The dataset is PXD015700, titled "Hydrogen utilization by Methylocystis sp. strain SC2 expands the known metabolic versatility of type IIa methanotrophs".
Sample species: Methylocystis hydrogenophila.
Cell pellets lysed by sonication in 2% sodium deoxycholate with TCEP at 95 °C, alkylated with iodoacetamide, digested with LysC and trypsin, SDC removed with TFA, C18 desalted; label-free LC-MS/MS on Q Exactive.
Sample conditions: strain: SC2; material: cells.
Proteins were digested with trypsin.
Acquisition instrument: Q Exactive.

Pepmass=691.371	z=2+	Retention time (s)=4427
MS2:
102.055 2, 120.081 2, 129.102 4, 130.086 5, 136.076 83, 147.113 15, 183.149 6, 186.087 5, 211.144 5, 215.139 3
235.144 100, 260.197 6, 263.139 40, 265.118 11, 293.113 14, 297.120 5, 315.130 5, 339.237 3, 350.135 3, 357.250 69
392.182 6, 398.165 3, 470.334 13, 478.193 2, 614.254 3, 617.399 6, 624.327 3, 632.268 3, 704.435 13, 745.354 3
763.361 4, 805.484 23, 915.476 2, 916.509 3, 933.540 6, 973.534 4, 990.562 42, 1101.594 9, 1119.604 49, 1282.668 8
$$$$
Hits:
#1 VYEGQTSFLPLK (99%)
Calculated monoisotopic mass: 1380.7289 Da; Intensity explained: 96%
Peaks accounted for:
| m/z | ion |
|---|---|
| 102.06 | immonium E |
| 120.08 | immonium F |
| 129.10 | y1-18 |
| 130.09 | y1-17 |
| 136.08 | immonium Y |
| 147.11 | y1 |
| 183.15 | internal LP-28 |
| 186.09 | internal GQ |
| 211.14 | internal LP |
| 235.14 | a2 |
| 260.20 | y2 |
| 263.14 | b2 |
| 265.12 | internal YE-28 |
| 293.11 | internal YE |
| 297.12 | internal EGQ-18 |
| 315.13 | internal EGQ |
| 339.24 | y3-18 |
| 350.14 | internal YEG |
| 357.25 | y3 |
| 392.18 | b3 |
| 470.33 | y4 |
| 478.19 | internal YEGQ |
| 617.40 | y5 |
| 704.44 | y6 |
| 805.48 | y7 |
| 916.51 | y8-17 |
| 933.54 | y8 |
| 973.53 | y9-17 |
| 990.56 | y9 |
| 1101.59 | y10-18 |
| 1119.60 | y10 |
| 1282.67 | y11 |